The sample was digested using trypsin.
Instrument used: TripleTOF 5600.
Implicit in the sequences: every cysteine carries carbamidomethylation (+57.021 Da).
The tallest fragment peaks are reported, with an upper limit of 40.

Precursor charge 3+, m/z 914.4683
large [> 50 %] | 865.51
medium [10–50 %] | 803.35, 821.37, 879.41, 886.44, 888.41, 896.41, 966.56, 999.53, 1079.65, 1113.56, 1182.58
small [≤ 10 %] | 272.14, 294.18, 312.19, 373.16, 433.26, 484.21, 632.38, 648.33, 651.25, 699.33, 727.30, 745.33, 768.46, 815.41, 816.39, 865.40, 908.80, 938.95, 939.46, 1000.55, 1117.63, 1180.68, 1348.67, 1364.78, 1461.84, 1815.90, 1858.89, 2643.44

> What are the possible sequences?
DRPDFIAAINS[Phospho]PPSTLTPPPVQISK, 99%

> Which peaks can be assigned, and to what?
[(768.46, "y7"), (865.51, "y8"), (433.26, "y8^2+"), (966.56, "y9"), (1079.65, "y10"), (1180.68, "y11"), (1364.78, "y13"), (1461.84, "y14"), (272.14, "b2"), (484.21, "b4"), (815.41, "b7"), (886.44, "b8"), (999.53, "b9"), (1113.56, "b10"), (888.41, "b16^2+"), (938.95, "b17^2+"), (1182.58, "b11-H3PO4"), (879.41, "b16-H2O^2+"), (1858.89, "b17-H2O"), (908.80, "parent-NH3^3+")]

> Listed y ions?
y7, y8, y9, y10, y11, y13 and y14.

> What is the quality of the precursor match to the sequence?
The calculated m/z is 914.4685, so the error is -0.2 ppm.